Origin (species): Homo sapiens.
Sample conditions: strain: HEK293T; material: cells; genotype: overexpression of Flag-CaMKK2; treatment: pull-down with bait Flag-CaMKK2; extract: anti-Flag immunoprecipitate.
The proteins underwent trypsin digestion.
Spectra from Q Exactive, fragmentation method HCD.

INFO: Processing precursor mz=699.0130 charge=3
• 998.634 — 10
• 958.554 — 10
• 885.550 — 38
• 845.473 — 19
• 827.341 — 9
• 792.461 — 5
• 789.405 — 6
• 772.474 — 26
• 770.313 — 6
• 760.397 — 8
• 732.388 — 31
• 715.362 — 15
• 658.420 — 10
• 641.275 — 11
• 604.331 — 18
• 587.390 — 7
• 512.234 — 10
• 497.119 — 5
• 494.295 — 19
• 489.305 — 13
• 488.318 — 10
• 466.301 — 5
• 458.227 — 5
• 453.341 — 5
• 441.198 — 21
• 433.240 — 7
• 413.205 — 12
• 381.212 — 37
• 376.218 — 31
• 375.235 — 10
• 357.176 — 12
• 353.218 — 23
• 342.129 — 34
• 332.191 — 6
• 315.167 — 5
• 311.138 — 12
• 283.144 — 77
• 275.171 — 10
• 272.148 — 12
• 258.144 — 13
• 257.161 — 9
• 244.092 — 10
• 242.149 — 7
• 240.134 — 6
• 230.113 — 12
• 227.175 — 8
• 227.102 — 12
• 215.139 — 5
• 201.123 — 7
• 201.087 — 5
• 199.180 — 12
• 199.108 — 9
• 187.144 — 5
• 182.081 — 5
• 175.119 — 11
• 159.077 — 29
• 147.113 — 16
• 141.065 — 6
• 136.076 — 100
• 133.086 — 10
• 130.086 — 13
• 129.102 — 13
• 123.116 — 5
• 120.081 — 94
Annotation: 147.113: y1; 275.171: y2; 376.218: y3; 489.305: y4; 604.331: y5; 732.388: y6; 845.473: y7; 958.554: y8; 311.138: b2; 129.102: y1-H2O; 130.086: y1-NH3; 257.161: y2-H2O; 258.144: y2-NH3; 715.362: y6-NH3; 283.144: a2; 187.144: internal IT-CO; 199.108: internal PE-CO; 199.180: internal LI-CO; 201.087: internal AE; 215.139: internal IT; 227.102: internal PE; 227.175: internal LI; 230.113: internal TQ; 242.149: internal IQ; 244.092: internal QD; 357.176: internal IQD; 458.227: internal QDIT; 120.081: immonium F; 136.076: immonium Y
Candidate sequences:
1. FYPED[Carbamidomethyl]VAEELIQDITQK - 0.20
2. FYPEDVAEE[Carbamidomethyl]LIQDITQK - 0.15
3. FYPEDVAE[Carbamidomethyl]ELIQDITQK - 0.15
4. FYPE[Carbamidomethyl]DVAEELIQDITQK - 0.15
5. other - 0.35
The peaks do not settle the modification site.